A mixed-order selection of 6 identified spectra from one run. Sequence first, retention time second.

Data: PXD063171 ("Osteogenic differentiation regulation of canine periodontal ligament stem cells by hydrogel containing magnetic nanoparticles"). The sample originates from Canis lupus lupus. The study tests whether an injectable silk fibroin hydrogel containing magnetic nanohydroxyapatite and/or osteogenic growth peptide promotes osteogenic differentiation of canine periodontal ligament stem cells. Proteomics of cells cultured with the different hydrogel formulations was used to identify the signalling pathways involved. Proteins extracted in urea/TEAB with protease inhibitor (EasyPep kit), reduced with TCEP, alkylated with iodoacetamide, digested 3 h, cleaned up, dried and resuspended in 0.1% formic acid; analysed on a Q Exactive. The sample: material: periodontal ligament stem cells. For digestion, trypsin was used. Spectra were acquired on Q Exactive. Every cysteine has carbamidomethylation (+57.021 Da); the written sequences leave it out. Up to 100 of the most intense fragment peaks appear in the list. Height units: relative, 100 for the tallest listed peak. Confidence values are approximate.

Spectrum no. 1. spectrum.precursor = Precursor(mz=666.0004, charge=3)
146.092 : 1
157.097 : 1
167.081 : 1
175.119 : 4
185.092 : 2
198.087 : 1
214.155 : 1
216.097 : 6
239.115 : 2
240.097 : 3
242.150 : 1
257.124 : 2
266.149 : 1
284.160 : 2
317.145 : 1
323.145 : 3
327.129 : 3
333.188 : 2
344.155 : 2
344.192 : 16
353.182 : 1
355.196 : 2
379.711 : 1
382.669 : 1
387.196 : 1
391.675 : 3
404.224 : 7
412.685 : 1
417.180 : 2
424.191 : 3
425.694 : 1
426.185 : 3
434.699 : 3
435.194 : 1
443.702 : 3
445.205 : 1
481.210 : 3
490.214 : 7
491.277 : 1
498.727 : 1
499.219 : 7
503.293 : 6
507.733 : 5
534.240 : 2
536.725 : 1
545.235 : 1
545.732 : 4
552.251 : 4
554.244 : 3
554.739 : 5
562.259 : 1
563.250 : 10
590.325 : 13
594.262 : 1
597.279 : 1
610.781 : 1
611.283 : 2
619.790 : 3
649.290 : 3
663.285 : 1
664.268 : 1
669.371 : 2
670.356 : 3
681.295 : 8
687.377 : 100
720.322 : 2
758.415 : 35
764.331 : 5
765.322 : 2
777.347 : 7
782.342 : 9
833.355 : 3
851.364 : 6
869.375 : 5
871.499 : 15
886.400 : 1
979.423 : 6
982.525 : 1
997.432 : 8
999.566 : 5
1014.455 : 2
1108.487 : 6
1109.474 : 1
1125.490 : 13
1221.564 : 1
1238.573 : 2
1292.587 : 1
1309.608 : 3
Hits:
1) ANHTQETSQQLAPSVASAR | near certain, 99%
Peak identities:
687.377  y7
758.415  y8
344.192  y7^2+
871.499  y9
1125.490  b10
590.325  y6
563.250  b10^2+
782.342  b7
681.295  b6
997.432  b9
404.224  y4
490.214  b9-H2O^2+
499.219  b9^2+
851.364  b8-H2O
503.293  y5
979.423  b9-H2O
216.097  SQ internal
554.739  b10-NH3^2+
869.375  b8
999.566  y10
764.331  b7-H2O
552.251  b5
175.119  y1
619.790  b11^2+
426.185  b8-H2O^2+
670.356  y7-NH3
323.145  b3
554.244  b10-H2O^2+
391.675  b7^2+
424.191  b4
1309.608  b12
185.092  PS internal
669.371  y7-H2O
257.124  QQ internal
1238.573  b11
765.322  b7-NH3
239.115  HT internal
333.188  y3
355.196  APSV internal
534.240  b5-H2O
611.283  b11-NH3^2+
344.155  SQQ internal
284.160  PSV internal
382.669  b7-H2O^2+
157.097  PS-CO internal
214.155  QL-CO internal
435.194  b8^2+
167.081  PS-H2O internal
982.525  y10-NH3
445.205  TSQQ internal
491.277  y10-H2O^2+
198.087  SQ-H2O internal
379.711  y8^2+
242.150  QL internal
664.268  b6-NH3
266.149  PSV-H2O internal
610.781  b11-H2O^2+
317.145  TSQ internal
663.285  b6-H2O
1292.587  b12-NH3
387.196  y4-NH3
Retention time: 10.2 min

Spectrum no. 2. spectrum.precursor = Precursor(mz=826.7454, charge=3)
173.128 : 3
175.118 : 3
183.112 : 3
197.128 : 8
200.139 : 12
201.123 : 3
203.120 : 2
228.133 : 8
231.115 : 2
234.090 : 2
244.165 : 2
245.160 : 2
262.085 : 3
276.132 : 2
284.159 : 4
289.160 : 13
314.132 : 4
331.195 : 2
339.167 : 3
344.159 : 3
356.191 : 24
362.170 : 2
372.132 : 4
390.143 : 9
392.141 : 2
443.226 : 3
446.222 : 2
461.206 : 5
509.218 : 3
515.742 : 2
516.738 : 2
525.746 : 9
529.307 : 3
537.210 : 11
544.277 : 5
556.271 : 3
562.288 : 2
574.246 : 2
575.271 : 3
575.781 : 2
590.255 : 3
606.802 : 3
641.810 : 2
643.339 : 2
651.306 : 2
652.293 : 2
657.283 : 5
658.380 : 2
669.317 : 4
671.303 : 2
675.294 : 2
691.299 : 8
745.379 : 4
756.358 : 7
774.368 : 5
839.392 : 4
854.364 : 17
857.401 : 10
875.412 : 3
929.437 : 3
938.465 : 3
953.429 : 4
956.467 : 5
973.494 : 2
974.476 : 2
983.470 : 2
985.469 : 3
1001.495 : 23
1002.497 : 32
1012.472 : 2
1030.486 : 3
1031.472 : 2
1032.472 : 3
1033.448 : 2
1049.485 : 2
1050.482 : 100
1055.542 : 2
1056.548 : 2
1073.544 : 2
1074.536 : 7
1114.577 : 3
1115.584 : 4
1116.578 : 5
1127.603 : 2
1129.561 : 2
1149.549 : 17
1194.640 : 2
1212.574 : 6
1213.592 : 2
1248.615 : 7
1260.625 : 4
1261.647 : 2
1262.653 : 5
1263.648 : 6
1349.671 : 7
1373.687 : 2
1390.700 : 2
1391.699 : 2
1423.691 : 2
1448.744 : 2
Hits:
1) NLQPDTPYTVTVVPVYTEGDGGR | near certain, 99%
Peak identities:
1050.482  y10
356.191  b3
854.364  y8
1149.549  y11
289.160  y3
200.139  a2
525.746  y10^2+
691.299  y7
228.133  b2
197.128  VP internal
1349.671  y13
1248.615  y12
1212.574  b11-H2O
461.206  y5
953.429  y9
314.132  PDT internal
669.317  b6
1030.486  b9
173.128  TV-CO internal
183.112  TV-H2O internal
344.159  TPY-H2O internal
575.271  y11^2+
590.255  y6
175.118  y1
929.437  b8
1032.472  y10-H2O
201.123  TV internal
339.167  b3-NH3
1012.472  b9-H2O
1129.561  b10
562.288  PYTVT internal
1033.448  y10-NH3
1448.744  y14
675.294  PDTPYT internal
574.246  PDTPY internal
651.306  b6-H2O
362.170  TPY internal
516.738  y10-H2O^2+
652.293  b6-NH3
Retention time: 40.3 min

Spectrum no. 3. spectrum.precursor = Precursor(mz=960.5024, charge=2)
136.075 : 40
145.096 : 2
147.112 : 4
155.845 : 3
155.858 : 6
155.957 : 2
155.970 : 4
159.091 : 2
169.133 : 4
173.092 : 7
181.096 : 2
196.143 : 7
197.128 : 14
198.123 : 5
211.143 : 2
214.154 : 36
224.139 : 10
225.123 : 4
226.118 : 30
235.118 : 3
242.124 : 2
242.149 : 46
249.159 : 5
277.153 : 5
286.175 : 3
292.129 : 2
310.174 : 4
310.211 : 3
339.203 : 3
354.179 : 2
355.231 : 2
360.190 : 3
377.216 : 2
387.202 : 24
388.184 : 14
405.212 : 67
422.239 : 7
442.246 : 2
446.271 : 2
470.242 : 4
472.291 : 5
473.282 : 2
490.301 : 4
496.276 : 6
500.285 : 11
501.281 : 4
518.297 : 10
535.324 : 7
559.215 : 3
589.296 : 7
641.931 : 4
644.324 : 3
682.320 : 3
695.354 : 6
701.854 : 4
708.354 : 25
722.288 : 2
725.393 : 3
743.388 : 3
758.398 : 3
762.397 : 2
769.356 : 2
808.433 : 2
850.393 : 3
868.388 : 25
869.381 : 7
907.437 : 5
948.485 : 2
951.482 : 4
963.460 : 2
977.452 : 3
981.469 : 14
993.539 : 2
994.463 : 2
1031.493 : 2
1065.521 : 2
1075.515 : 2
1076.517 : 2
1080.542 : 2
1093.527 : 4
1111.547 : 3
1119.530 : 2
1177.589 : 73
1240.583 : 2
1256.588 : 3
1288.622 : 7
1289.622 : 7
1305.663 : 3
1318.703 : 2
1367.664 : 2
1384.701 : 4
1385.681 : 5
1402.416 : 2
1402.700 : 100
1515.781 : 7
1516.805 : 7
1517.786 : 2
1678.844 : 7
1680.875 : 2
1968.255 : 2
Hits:
1) QIYLPQPVICPDSVYK | near certain, 99%
Peak identities:
1402.700  y12
1177.589  y10
405.212  b3
242.149  b2
136.075  Y immonium
214.154  a2
226.118  PQ internal
868.388  y7
708.354  y6
387.202  b3-H2O
197.128  PV internal
388.184  b3-NH3
981.469  y8
500.285  b4-H2O
224.139  b2-H2O
518.297  b4
1515.781  y13
589.296  y10^2+
422.239  PQPV internal
1289.622  y11-NH3 M+1
1678.844  y14
535.324  PQPVI internal
1288.622  y11-NH3
695.354  PQPVIC internal
496.276  y4
277.153  IY internal
1385.681  y12-NH3
249.159  IY-CO internal
198.123  PQ-CO internal
470.242  PVIC internal
951.482  precursor-H2O^2+
169.133  PV-CO internal
701.854  y12^2+
310.174  y2
147.112  y1
490.301  a4
1384.701  y12-H2O
225.123  b2-NH3
758.398  y13^2+
644.324  y11-H2O^2+
682.320  PVICPD internal
310.211  PVI internal
339.203  LPQ internal
1305.663  y11
725.393  b6-H2O
1080.542  y9
377.216  a3
211.143  LP internal
963.460  y8-H2O
Retention time: 43.8 min

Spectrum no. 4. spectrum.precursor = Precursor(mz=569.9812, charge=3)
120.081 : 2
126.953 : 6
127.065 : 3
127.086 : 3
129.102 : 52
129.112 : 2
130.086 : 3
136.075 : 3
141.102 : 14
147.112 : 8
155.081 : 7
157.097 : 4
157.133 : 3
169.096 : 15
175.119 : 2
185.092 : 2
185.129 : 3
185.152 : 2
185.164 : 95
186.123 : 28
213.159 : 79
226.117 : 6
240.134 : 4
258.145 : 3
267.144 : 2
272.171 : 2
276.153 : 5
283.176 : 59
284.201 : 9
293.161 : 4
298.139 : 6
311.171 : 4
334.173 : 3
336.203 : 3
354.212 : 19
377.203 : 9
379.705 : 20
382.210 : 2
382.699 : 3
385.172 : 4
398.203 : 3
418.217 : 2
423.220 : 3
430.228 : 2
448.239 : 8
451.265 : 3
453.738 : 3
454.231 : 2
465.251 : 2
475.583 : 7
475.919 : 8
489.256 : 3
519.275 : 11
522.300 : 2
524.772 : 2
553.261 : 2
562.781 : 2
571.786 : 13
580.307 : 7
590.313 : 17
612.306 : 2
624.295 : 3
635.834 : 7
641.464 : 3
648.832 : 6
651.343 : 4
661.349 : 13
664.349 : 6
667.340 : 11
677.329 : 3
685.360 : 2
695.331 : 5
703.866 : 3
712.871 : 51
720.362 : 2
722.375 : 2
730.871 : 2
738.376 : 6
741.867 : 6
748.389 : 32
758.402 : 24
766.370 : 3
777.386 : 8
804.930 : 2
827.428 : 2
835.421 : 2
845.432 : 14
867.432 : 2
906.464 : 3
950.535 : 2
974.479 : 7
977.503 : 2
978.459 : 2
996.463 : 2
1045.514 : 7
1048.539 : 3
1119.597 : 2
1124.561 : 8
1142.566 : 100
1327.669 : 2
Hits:
1) VLAPGKPAESPAAAATEK | near certain, 99%
Peak identities:
1142.566  y12
185.164  a2
213.159  b2
283.176  PGK internal
129.102  y1-H2O
712.871  y15^2+
748.389  y16^2+
186.123  GK internal
758.402  y8
379.705  y8^2+
354.212  APGK internal
590.313  y6
169.096  AP internal
845.432  y9
141.102  AP-CO internal
571.786  y12^2+
661.349  y7
519.275  y5
377.203  y3
448.239  y4
147.112  y1
475.919  y15^3+ M+1
1124.561  y12-H2O
635.834  y13^2+
475.583  y15^3+
1045.514  y11
580.307  PGKPAE internal
974.479  y10
155.081  PG internal
664.349  y14^2+
226.117  APG internal
298.139  PAE internal
276.153  y2
240.134  PAA internal
157.097  SP-CO internal
311.171  PAAA internal
385.172  PAES internal
157.133  LA-CO internal
130.086  y1-NH3
185.129  LA internal
258.145  y2-H2O
451.265  PGKPA internal
423.220  y9^2+
703.866  y15-H2O^2+
127.086  PG-CO internal
185.092  SP internal
950.535  b10
804.930  y17^2+
430.228  y4-H2O
827.428  y9-H2O
553.261  PAESPA internal
562.781  y12-H2O^2+
382.210  PAAAA internal
Retention time: 10.6 min

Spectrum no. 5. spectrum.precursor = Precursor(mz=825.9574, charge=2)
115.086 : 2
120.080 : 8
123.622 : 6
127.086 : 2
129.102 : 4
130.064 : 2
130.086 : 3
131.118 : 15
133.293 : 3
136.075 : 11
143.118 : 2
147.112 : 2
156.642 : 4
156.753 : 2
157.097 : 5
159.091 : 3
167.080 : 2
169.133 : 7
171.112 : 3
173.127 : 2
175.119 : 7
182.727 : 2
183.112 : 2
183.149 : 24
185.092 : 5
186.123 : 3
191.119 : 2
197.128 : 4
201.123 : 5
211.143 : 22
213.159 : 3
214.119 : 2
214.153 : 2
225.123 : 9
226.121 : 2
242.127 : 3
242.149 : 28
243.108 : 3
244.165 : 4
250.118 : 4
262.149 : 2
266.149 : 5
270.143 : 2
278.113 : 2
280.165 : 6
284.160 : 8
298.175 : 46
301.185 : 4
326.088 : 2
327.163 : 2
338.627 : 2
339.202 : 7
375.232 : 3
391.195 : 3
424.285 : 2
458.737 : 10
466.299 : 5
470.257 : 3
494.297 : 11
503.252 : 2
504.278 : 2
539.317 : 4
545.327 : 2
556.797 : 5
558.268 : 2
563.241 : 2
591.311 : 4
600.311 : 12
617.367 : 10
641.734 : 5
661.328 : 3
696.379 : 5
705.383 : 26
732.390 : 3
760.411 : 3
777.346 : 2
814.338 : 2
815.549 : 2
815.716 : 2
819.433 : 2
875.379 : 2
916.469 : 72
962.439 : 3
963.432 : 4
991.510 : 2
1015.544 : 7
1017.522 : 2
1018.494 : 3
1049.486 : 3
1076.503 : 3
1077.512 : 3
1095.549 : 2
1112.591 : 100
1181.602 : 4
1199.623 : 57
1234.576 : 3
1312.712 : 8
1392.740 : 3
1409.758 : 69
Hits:
1) LQPLSPVPSDLEISR | near certain, 99%
Peak identities:
1112.591  y10
916.469  y8
1409.758  y13
1199.623  y11
298.175  PLS internal
242.149  b2
705.383  y13^2+
183.149  PL-CO internal
211.143  PL internal
600.311  y11^2+
494.297  PLSPV internal
458.737  y8^2+
617.367  y5
225.123  b2-NH3
284.160  SPV internal
1312.712  y12
175.119  y1
169.133  PV-CO internal
1015.544  y9
339.202  b3
280.165  PLS-H2O internal
696.379  y13-H2O^2+
201.123  LS internal
556.797  y10^2+
185.092  SP internal
266.149  SPV-H2O internal
157.097  SP-CO internal
591.311  y11-H2O^2+
197.128  PV internal
1181.602  y11-H2O
539.317  b5
375.232  y3
732.390  y6
760.411  y14-H2O^2+
1392.740  y13-NH3
1017.522  b10-NH3
819.433  y7
1095.549  y10-NH3
183.112  LS-H2O internal
173.127  LS-CO internal
167.080  SP-H2O internal
214.153  a2
504.278  y4
262.149  y2
Retention time: 34.3 min

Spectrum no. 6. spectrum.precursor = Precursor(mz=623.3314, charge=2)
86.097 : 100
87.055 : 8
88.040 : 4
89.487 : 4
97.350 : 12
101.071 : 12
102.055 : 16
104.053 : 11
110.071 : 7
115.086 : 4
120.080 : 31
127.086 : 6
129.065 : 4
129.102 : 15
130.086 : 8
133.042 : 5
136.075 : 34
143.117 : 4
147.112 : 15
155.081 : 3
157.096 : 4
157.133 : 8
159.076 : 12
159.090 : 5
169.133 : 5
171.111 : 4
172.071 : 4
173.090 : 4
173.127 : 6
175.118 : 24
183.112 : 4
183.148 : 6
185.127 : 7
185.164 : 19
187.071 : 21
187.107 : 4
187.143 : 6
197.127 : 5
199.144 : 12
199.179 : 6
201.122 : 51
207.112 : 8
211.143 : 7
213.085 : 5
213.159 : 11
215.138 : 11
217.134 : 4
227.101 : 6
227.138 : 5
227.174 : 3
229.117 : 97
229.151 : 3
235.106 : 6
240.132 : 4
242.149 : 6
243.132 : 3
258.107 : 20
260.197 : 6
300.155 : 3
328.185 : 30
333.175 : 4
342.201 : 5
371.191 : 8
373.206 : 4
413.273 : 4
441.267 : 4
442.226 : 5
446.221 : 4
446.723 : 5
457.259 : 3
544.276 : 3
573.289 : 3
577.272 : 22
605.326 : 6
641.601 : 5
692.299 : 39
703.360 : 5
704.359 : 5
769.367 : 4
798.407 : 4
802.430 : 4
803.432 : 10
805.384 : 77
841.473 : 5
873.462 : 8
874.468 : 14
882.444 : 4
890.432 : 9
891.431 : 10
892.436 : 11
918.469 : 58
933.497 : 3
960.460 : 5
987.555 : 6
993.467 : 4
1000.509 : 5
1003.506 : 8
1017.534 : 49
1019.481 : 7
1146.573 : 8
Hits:
1) VEVILDCLER | near certain, 99%
Peak identities:
86.097  L/I immonium
229.117  b2
805.384  y6
918.469  y7
201.122  a2
1017.534  y8
692.299  y5
328.185  b3
175.118  y1
577.272  y4
185.164  VI-CO internal
102.055  E immonium
213.159  VI internal
215.138  LE-CO internal
1146.573  y9
199.179  IL-CO internal
342.201  EVI internal
1000.509  y8-NH3
133.042  C(cam) immonium
441.267  b4
88.040  D immonium
413.273  a4
243.132  LE internal
227.174  IL internal
Retention time: 27.6 min